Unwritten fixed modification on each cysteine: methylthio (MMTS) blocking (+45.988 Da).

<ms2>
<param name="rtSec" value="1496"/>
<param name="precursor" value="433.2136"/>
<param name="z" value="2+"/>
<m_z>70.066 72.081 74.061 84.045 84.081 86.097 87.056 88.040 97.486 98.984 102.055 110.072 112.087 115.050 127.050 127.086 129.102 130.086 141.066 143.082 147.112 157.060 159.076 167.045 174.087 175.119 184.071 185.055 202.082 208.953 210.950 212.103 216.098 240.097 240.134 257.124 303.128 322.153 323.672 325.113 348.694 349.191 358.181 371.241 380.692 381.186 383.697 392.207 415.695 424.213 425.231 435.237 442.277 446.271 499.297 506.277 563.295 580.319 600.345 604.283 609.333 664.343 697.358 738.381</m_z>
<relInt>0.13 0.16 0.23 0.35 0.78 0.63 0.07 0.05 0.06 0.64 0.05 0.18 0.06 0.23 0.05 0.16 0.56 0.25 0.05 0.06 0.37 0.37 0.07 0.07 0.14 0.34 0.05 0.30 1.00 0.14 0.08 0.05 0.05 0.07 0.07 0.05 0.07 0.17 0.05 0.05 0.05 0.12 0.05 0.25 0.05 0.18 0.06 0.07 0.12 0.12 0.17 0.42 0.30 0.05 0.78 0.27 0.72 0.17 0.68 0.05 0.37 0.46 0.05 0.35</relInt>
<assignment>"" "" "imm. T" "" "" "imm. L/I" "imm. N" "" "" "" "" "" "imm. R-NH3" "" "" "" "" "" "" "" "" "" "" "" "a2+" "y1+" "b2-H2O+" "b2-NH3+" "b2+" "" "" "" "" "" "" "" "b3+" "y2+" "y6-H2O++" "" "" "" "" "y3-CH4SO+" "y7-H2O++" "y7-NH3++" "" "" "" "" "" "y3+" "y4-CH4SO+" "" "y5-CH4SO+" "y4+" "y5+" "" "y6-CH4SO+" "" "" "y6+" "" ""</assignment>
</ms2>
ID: SNTGALM[+15.9949]R
Chance of being right: 99%
Other contenders: -
Mods: oxidation on M7
Elemental formula: C33H60N12O13S
Calculated mass: 864.4124 Da
Backbone bonds with an ion: 6 of 7
Source protein: DNA-directed RNA polymerase II subunit RPB1 (RPO21, P04050)
Location: 1392-1399
Residues whose order the peaks leave open: S1-N2

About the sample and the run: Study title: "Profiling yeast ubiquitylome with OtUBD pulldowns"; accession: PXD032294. This one is from Saccharomyces cerevisiae. Sample details: material: whole cell lysate, affinity pulldown eluate; medium: YPD; time: mid-exponential phase. Digested with trypsin. The experiment used Q Exactive as its mass spectrometer.